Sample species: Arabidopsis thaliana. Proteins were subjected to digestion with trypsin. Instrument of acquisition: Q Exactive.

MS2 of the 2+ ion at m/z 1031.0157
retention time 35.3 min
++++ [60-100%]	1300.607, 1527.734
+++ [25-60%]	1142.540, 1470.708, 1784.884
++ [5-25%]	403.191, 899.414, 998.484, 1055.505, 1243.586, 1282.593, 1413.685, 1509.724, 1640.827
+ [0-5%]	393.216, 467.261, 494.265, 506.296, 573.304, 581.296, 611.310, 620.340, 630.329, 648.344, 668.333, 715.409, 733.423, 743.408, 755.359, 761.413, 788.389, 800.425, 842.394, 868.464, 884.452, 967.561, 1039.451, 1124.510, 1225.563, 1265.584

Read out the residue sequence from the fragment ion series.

The precursor appears at m/z 1031.0157 with charge 2+; its neutral mass is 2060.017 Da.

y fragments, read from the C-terminus, starting with one water and one proton (19.018):
y? 494.265: +475.247 = a gap (residues unknown)
y? 581.296: +87.031 = S
y? 668.333: +87.037 = S
y? 755.359: +87.026 = S
y? 842.394: +87.035 = S
y? 899.414: +57.020 = G
y? 998.484: +99.070 = V
y? 1055.505: +57.021 = G
y? 1142.540: +87.035 = S
y? 1243.586: +101.046 = T
y? 1300.607: +57.021 = G
y? 1413.685: +113.078 = L/I
y? 1470.708: +57.023 = G
y? 1527.734: +57.026 = G
y? 1640.827: +113.093 = L/I
y? 1784.884: +144.057 = a gap that could be G + S
Step from the final y ion to the whole peptide (MH+): 276.14 = a gap that could be L/I + Y

Reading, N- to C-terminus: [gap 276.14][gap 144.057]LGGLGTSGVGSSSS[gap 475.247] (unresolved stretches are given as masses). L = Leu or Ile.

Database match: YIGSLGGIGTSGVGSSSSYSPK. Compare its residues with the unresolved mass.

276.14 = YI (calculated 276.147)
144.057 = GS (calculated 144.053)
475.247 = YSPK (calculated 475.243)
Its calculated mass is 2060.006 Da, and the precursor gives 2060.017.

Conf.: very strong, 99%
Identified fragments: y4+ 494.265, y5+ 581.296, y6+ 668.333, y7+ 755.359, y8+ 842.394, y9+ 899.414, y10+ 998.484, y11+ 1055.505, y12+ 1142.540, y13+ 1243.586, y14+ 1300.607, y15+ 1413.685, y16+ 1470.708, y17+ 1527.734, y18+ 1640.827, y20+ 1784.884, b7+ 648.344, y13-H2O+ 1225.563, y14-H2O+ 1282.593, y17-H2O+ 1509.724, b6-H2O+ 573.304, b7-H2O+ 630.329, b8-H2O+ 743.408, b9-H2O+ 800.425, a7+ 620.340